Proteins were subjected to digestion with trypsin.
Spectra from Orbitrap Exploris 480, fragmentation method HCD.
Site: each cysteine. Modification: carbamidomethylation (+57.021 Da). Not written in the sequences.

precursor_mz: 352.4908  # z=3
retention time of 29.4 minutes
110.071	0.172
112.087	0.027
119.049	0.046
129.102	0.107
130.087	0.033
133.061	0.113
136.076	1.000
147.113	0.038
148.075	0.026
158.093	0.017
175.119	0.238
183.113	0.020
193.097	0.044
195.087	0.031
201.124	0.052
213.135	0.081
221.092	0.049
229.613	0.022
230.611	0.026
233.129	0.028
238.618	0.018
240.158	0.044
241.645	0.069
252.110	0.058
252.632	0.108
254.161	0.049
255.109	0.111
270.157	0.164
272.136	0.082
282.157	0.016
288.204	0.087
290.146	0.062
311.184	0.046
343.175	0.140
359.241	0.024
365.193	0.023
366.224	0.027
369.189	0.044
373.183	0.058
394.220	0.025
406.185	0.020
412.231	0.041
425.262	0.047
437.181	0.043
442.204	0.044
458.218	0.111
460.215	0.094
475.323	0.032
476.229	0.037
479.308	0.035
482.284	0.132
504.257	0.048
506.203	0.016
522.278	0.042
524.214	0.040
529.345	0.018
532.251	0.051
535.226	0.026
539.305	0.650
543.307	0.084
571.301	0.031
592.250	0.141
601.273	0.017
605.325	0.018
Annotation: 175.119 is y1 +R | 290.146 is y2 +D | 437.181 is y3 +M(ox) | 524.214 is y4 +S | 272.136 is b2 +DR | 369.189 is b3 +P | 532.251 is b4 +Y | 158.093 is y1-17 | 373.183 is y3-64 | 460.215 is y4-64 | 506.203 is y4-18 | 255.109 is b2-17 | 601.273 is b5-18 | 504.257 is a4 | 112.087 is immonium R-17 | 136.076 is immonium Y
Assignment: DRPYSM(ox)DR
Probability: 99%
Modifications: oxidation on M6 | Chemical formula: C42H66N14O16S | Precursor error: +0.4 ppm | Backbone bonds with an ion: 6 of 7 | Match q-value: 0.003 | Protein: Argininosuccinate synthase (argG, A0A857DFM7) | Location: 170-177 | Precursor neutral mass: 1054.451 Da